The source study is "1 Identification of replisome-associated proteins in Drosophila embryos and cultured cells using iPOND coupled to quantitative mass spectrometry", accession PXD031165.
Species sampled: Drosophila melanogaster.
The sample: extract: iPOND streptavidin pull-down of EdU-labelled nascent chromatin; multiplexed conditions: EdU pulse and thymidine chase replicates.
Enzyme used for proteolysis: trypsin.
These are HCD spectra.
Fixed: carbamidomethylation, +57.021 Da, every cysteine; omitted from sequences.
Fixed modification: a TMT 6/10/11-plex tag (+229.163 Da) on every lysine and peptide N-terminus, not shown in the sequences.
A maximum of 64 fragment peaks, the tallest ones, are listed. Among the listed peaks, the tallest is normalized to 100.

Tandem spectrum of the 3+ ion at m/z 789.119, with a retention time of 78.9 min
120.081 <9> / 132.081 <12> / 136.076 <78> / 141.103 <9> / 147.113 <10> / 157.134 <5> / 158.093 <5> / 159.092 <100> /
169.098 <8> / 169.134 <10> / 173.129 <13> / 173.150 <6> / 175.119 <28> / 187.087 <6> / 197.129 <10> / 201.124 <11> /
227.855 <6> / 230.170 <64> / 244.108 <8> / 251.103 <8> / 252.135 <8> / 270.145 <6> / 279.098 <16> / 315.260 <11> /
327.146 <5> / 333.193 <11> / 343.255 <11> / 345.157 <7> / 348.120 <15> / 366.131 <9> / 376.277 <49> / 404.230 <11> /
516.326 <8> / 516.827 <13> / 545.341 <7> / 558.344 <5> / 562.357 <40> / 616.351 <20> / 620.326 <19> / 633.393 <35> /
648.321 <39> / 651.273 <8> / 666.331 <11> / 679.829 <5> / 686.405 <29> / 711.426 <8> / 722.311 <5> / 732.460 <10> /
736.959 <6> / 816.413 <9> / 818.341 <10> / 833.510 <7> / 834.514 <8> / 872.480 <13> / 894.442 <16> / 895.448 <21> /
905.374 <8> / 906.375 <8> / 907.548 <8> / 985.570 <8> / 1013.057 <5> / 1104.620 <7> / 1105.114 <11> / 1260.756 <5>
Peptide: ISADYDVLLDKEGISLR
Reliability: 90%
Modifications: only the fixed ones | Backbone bonds with an ion: 6 of 16 | Protein's organism: Drosophila melanogaster | Measured neutral mass: 2364.335 Da | Order not shown by the fragments: S2-D4, Y5-D6, V7-D10, K11-E12, G13-L16
Peak labels: 175.12 y1 | 545.34 y5 | 516.33 y7++ | 343.26 b1 | 616.35 b4 | 894.44 b6 | 158.09 y1-NH3 | 315.26 a1 | 136.08 imm(Y) | 230.17 intact tag